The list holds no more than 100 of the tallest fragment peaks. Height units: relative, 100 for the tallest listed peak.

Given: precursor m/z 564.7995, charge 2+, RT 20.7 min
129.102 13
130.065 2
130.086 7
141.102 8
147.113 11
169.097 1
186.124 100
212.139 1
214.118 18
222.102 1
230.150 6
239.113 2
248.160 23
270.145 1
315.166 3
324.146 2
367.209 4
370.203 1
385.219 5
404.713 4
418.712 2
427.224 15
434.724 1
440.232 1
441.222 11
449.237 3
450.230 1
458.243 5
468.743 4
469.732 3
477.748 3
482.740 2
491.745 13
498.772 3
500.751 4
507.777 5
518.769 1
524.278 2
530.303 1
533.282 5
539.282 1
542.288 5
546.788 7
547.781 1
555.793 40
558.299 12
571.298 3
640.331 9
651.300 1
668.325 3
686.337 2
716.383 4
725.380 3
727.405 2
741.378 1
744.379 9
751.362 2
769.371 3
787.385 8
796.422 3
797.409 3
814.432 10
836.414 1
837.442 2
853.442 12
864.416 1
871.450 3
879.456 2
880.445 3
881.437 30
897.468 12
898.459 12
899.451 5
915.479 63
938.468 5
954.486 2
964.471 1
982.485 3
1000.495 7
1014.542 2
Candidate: (+57.02)-GVTSRWHTK - 90%
Mods: carbamidomethylation on the N-terminus; Molecular formula: C49H77N17O14; Mass error: +0.8 ppm; Matched intensity: 77%; Bonds covered: 8 of 8; Protein match: 60S ribosomal protein L3 (LOC113506956, A0A7E5WYP5); Species: Trichoplusia ni; Precursor neutral mass: 1127.584 Da
Peak annotations: 147.113 y1, 248.160 y2, 385.219 y3, 571.298 y4, 727.405 y5, 814.432 y6, 915.479 y7, 458.243 y7^2, 1014.542 y8, 507.777 y8^2, 214.118 b2, 315.166 b3, 558.299 b5, 744.379 b6, 881.437 b7, 441.222 b7^2, 982.485 b8, 491.745 b8^2, 129.102 y1-H2O, 130.086 y1-NH3, 230.150 y2-H2O, 367.209 y3-H2O, 796.422 y6-H2O, 797.409 y6-NH3, 897.468 y7-H2O, 898.459 y7-NH3, 449.237 y7-H2O^2, 498.772 y8-H2O^2, 864.416 b7-NH3, 964.471 b8-H2O, 482.740 b8-H2O^2, 186.124 a2, 530.303 a5, 716.383 a6, 853.442 a7, 954.486 a8, 555.793 prec-H2O^2, 239.113 int. HT, 324.146 int. WH

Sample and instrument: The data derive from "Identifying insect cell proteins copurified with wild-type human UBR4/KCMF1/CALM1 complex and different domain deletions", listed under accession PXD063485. Organism of origin: Trichoplusia ni. Conditions of this sample: strain: High Five cells; material: purified recombinant human UBR4/KCMF1/CALM1 complex with copurified insect proteins; extract: HisTrap affinity and size-exclusion purification. Digestion enzyme: trypsin. These are HCD spectra acquired on Orbitrap Exploris 480.